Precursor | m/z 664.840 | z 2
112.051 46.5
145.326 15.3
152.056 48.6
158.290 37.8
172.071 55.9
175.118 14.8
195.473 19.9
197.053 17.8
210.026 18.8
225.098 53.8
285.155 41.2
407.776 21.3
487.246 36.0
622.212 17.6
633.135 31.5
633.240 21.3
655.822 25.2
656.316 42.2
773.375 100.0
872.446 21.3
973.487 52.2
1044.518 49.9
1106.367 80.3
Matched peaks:
b2	172.071
y1	175.118
int(SH)	225.098
b3	285.155
y8++	487.246
y6	773.375
y7	872.446
y8	973.487
y9	1044.518
Rank 1: GNIATVSHC[Carbamidomethyl]ITR (99%)
PTMs: carbamidomethylation on C9
Chemical formula: C54H93N19O18S
Intensity explained: 49%
Backbone bonds with an ion: 6 of 11
Protein: PTS system trehalose-specific EIIBC component (treB, P36672)
Protein's organism: Escherichia coli
Measured neutral mass: 1327.665 Da
Residues the ladder does not order: G1-N2, S7-T11

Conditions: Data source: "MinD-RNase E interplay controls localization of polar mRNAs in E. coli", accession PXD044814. The sample derives from Escherichia coli. Conditions of this sample: strain: chi1488 (minicell-producing); material: minicells (cell poles); extract: anti-GFP pull-down of MS2-GFP-bound RNA, on-bead tryptic digest. The protease used was trypsin. Instrument of acquisition: Q Exactive Plus. Multiply charged fragments may be listed at their singly charged m/z, since the data were charge-deconvoluted.